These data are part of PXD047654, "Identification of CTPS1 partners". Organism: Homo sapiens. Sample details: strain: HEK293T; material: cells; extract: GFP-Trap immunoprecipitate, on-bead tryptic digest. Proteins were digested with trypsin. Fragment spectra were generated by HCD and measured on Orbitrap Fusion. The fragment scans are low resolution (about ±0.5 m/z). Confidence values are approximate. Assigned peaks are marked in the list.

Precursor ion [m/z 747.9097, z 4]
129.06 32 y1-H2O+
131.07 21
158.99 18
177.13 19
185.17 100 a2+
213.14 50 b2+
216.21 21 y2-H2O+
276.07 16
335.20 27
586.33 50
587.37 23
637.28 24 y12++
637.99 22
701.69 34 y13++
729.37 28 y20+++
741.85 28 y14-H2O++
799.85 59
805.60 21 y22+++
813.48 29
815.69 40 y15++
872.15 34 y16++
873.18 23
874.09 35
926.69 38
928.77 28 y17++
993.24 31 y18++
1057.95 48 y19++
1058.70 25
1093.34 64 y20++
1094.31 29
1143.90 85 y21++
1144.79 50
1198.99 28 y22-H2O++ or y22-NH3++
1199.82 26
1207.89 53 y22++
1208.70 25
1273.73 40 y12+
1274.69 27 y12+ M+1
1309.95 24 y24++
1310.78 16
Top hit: LVSAGFQTAEELLEVKPSELSKEVGISK (probable)
Modifications: none
Formula: C133H222N32O45
Theoretical neutral mass: 2987.6067 Da
Precursor mass error: +1.0 ppm
Explained intensity: 60%
Bond coverage: 12 of 27
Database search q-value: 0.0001
Protein: DNA repair protein RAD51 homolog 3 (RAD51C, O43502)
Taxon: Homo sapiens